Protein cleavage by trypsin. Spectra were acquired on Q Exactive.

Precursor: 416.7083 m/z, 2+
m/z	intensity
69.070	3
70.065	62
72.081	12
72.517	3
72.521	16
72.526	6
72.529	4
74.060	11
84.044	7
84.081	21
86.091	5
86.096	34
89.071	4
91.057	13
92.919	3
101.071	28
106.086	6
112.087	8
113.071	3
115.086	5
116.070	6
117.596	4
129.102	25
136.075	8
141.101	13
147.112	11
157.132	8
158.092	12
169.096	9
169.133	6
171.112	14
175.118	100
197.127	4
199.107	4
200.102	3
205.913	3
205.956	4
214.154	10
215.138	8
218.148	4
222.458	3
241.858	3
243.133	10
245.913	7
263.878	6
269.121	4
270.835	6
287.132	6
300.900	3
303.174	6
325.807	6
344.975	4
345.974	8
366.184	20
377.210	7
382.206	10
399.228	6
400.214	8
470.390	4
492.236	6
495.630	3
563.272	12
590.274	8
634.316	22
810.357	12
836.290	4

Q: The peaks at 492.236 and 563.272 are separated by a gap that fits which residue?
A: The residue matching the gap of 71.036 is alanine (A), residue mass 71.037.

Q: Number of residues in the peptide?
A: A total of 8 residues.

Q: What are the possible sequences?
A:
1. TPAADTTR [near certain, 99%]

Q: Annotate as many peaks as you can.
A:
m/z 70.065: imm(P)
m/z 74.060: a1
m/z 112.087: imm(R-NH3)
m/z 158.092: y1-NH3
m/z 171.112: a2
m/z 175.118: y1
m/z 199.107: b2
m/z 366.184: y7++
m/z 377.210: y3
m/z 492.236: y4
m/z 563.272: y5

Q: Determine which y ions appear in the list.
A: y1, y3, y4, y5 and y7.

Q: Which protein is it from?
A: DNA-binding response regulator in two-component regulatory system with PhoR (Or CreC) (phoB, A0A0K2G852), residues 130 to 137.